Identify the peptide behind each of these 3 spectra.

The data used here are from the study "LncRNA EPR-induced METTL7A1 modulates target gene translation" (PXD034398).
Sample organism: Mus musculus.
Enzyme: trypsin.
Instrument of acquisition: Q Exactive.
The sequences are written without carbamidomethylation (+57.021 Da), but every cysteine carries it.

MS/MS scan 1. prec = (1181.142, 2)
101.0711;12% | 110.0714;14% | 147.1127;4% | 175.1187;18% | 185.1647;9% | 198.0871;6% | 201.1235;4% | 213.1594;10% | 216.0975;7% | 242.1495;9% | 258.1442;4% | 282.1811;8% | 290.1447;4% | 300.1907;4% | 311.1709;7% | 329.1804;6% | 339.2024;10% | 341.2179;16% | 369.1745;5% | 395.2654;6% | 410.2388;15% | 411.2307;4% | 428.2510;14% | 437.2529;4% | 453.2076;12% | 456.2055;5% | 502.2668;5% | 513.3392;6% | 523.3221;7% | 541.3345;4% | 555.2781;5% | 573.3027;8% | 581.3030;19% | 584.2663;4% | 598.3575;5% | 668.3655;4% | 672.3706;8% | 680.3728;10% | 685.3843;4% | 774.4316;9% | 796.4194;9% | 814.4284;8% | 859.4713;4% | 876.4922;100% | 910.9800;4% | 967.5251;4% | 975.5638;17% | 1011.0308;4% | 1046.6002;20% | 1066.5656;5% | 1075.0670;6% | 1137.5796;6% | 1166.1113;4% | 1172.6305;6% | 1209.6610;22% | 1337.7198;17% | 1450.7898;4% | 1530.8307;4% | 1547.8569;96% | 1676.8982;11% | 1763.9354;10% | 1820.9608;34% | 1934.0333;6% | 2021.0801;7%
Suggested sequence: VLQSLGSEPIQYAVPVVKYDR
Conf.: very high
Matched intensity: 89%
Protein match: Unconventional myosin-Ic (Myo1c, Q9WTI7)
Organism: Mus musculus
Assigned peaks: 101.0711: imm Q, 175.1187: y1, 185.1647: a2, 198.0871: int QS-H2O, 201.1235: int SL, 213.1594: b2, 216.0975: int QS, 242.1495: int LQ, 258.1442: int SLG, 290.1447: y2, 311.1709: int LQS-H2O, 329.1804: int LQS, 339.2024: int PIQ, 341.2179: b3, 395.2654: int VPVV, 410.2388: b4-H2O, 428.2510: b4, 453.2076: y3, 502.2668: int PIQY, 513.3392: a5, 523.3221: b5-H2O, 541.3345: b5, 573.3027: int PIQYA, 581.3030: y4, 598.3575: b6, 668.3655: b7-NH3, 672.3706: int PIQYAV, 680.3728: y5, 685.3843: b7, 774.4316: y13++, 796.4194: b8-H2O, 814.4284: b8, 859.4713: y7-NH3, 876.4922: y7, 910.9800: y16++, 967.5251: y17++, 975.5638: y8, 1011.0308: y18++, 1046.6002: y9, 1075.0670: y19++, 1172.6305: precursor-NH3++, 1209.6610: y10, 1337.7198: y11, 1530.8307: y13-NH3, 1547.8569: y13, 1676.8982: y14, 1763.9354: y15, 1820.9608: y16, 1934.0333: y17, 2021.0801: y18

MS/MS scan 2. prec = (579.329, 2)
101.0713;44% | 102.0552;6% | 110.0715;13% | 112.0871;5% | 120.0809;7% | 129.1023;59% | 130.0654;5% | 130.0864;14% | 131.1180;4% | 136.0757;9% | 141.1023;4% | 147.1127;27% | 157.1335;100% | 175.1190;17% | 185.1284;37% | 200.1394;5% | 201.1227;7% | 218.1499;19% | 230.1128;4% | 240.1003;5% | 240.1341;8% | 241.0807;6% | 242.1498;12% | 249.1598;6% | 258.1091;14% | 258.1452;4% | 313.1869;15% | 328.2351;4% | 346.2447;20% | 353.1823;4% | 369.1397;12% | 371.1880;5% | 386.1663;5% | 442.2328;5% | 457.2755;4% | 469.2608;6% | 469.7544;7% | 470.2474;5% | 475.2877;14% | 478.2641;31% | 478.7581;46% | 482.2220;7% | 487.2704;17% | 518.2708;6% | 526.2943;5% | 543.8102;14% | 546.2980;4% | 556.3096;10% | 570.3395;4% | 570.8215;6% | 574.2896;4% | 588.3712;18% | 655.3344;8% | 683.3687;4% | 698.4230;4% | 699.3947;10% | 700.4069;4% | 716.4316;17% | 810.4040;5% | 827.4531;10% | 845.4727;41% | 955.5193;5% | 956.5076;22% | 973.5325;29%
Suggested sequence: ALQEQLEKAK
Conf.: very high
Matched intensity: 78%
Protein match: Pinin (Pnn, O35691)
Organism: Mus musculus
Assigned peaks: 101.0713: imm Q, 102.0552: imm E, 129.1023: y1-H2O, 130.0864: y1-NH3, 147.1127: y1, 157.1335: a2, 185.1284: b2, 200.1394: y2-H2O, 201.1227: y2-NH3, 218.1499: y2, 230.1128: int QE-CO, 240.1341: int EK-H2O, 242.1498: int LQ, 258.1091: int QE, 258.1452: int EK, 313.1869: b3, 328.2351: y3-H2O, 346.2447: y3, 386.1663: int QEQ, 442.2328: b4, 457.2755: y4-H2O, 475.2877: y4, 478.2641: y8-H2O++, 478.7581: y8-NH3++, 487.2704: y8++, 543.8102: y9++, 570.8215: precursor-NH3++, 588.3712: y5, 683.3687: b6, 698.4230: y6-H2O, 716.4316: y6, 845.4727: y7, 955.5193: y8-H2O, 956.5076: y8-NH3, 973.5325: y8

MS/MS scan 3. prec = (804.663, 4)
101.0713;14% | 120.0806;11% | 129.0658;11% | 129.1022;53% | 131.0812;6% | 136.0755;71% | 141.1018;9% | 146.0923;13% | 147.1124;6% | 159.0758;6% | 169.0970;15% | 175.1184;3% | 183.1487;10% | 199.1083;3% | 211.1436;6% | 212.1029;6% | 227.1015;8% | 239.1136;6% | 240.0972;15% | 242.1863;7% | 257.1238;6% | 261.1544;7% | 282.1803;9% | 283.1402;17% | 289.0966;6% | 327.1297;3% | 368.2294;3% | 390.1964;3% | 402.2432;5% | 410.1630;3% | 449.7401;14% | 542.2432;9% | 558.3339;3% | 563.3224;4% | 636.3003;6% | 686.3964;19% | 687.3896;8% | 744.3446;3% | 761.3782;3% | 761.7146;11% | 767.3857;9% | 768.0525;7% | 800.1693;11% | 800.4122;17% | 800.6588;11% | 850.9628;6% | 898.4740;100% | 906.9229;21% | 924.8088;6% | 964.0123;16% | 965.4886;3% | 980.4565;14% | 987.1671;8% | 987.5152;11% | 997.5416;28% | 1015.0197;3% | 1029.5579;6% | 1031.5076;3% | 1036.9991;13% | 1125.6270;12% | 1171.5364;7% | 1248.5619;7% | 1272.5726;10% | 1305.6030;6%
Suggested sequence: QQSTGSDRLSQTPESLDFLKVPDQGVAGVR
Conf.: high
Matched intensity: 57%
Protein match: Unconventional myosin-Ie (Myo1e, E9Q634)
Organism: Mus musculus
Assigned peaks: 101.0713: a1, 120.0806: imm F, 129.0658: int AG, 131.0812: int TG-CO, 159.0758: int TG, 175.1184: y1, 199.1083: int TP, 227.1015: int PE, 239.1136: b2-H2O, 240.0972: b2-NH3, 242.1863: int LK, 257.1238: b2, 327.1297: b3-NH3, 402.2432: y4, 449.7401: y9++, 542.2432: int PESLD, 558.3339: y6, 563.3224: y11++, 636.3003: b12-H2O++, 686.3964: y7, 800.1693: precursor-H2O++++, 800.4122: precursor-NH3++++, 800.6588: precursor-NH3++++ 13C, 850.9628: y16++, 898.4740: y9, 906.9229: b17-H2O++, 964.0123: y18++, 980.4565: b18-H2O++, 987.1671: y28+++, 997.5416: y10, 1036.9991: b19-H2O++, 1125.6270: y11, 1171.5364: b11-NH3, 1272.5726: b12-NH3